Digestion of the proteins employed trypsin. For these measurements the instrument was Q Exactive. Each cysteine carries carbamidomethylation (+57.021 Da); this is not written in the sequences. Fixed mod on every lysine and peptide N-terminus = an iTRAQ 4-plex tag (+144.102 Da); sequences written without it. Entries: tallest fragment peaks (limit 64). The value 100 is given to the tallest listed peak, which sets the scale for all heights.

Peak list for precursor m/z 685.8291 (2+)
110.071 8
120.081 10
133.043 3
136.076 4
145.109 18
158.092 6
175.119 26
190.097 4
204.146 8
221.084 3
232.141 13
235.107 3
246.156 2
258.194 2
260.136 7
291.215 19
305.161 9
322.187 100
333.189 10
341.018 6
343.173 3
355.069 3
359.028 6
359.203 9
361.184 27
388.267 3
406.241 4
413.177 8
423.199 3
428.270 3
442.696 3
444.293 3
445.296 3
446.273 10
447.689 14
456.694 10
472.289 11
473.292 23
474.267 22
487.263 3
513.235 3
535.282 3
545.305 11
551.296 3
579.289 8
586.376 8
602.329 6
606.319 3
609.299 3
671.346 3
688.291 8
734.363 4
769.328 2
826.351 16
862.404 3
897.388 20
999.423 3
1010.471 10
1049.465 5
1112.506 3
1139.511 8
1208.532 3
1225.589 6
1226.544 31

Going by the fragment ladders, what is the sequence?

At charge 2+, a precursor m/z of 685.8291 gives a neutral mass of 1369.644 Da.

From the C-terminus, the y series, with water plus one proton (19.018) as its origin:
y1 175.119: +156.101 = R
y2 322.187: +147.068 = F
y(n) 609.299: +287.112 = a mass that would fit T + W
y(n) 769.328: +160.029 = C(+57.02)
y(n) 826.351: +57.023 = G
y(n) 897.388: +71.037 = A
y(n) 1010.471: +113.083 = L/I
y(n) 1139.511: +129.040 = E
Remaining mass between the last y ion and MH+: 231.14 = S with the terminal +144.10

From the N-terminus, the b series, with one proton (1.007) as its origin:
b1 232.141: +231.134 = S with the terminal +144.10
b2 361.184: +129.043 = E
b3 474.267: +113.083 = L/I
b4 545.305: +71.038 = A
b5 602.329: +57.024 = G
b(n) 1049.465: +447.136 = a stretch of undetermined residues
From the last b ion to the whole peptide (MH+, less water): 303.18 = a mass that would fit F + R

So far the sequence reads SELAGC<287.112>FR, with masses in place of the unread parts. L is written for L/I.

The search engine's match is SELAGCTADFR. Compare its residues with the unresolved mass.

The gap of 287.112 is TAD, calculated 287.112.
Peptide mass: 1369.642 Da (calculated).

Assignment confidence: almost certain
Marked peaks:
- y2, 322.187
- b2, 361.184
- y1, 175.119
- b3, 474.267
- y8, 897.388
- intact tag, 145.109
- y7, 826.351
- b1, 232.141
- b4, 545.305
- y9, 1010.471
- imm(F), 120.081
- a2, 333.189
- a3, 446.273
- y2-NH3, 305.161
- a1, 204.146
- y10, 1139.511
- y1-NH3, 158.092
- b5, 602.329
- b9, 1049.465
- y5, 609.299
- b2-H2O, 343.173
- imm(C(cam)), 133.043
- y6, 769.328